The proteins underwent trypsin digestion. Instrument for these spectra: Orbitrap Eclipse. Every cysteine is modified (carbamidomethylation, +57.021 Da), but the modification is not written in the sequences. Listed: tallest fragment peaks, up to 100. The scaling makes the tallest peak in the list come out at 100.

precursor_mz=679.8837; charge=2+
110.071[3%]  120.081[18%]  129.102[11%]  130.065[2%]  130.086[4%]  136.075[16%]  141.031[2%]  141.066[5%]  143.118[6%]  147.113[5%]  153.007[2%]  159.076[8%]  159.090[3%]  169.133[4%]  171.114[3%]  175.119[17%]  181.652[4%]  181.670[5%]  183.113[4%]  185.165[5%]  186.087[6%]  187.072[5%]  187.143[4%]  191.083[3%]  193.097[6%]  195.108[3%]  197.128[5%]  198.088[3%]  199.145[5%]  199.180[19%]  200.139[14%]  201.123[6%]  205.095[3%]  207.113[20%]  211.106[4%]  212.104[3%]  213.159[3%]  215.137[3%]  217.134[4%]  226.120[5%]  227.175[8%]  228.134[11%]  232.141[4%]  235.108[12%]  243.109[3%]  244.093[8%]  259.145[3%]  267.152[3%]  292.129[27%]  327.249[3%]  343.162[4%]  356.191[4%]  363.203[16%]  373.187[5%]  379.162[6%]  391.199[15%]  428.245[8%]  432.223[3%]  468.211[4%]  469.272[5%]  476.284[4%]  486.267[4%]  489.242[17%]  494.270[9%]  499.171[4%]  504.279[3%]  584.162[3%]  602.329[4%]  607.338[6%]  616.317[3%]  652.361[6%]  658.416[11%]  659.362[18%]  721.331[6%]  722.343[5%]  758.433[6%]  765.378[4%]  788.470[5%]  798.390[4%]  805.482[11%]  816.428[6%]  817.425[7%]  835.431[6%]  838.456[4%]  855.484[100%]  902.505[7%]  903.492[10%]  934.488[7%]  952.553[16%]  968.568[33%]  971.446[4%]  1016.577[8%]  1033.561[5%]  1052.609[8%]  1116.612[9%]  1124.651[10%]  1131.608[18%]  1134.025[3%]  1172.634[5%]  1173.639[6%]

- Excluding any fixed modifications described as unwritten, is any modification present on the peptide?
  Modifications to report: none.

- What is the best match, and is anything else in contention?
  SFGVLPVGGWALR
Est. probability: 99%

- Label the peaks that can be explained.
  F immonium = 120.081; W immonium = 159.090; y1 = 175.119; a2 = 207.113; b2 = 235.108; b3 = 292.129; a4 = 363.203; b4-H2O = 373.187; b4 = 391.199; y8++ = 428.245; a5 = 476.284; b5-H2O = 486.267; b5 = 504.279; y6 = 659.362; y7 = 758.433; y8-NH3 = 838.456; y8 = 855.484; y9 = 968.568; y11 = 1124.651

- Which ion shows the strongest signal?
  Ion y8 is the peak at m/z 855.484: the last 8 residues (PVGGWALR), charge 1+.

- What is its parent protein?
  Conserved protein (Rv1977, O53978), residues 158 to 170.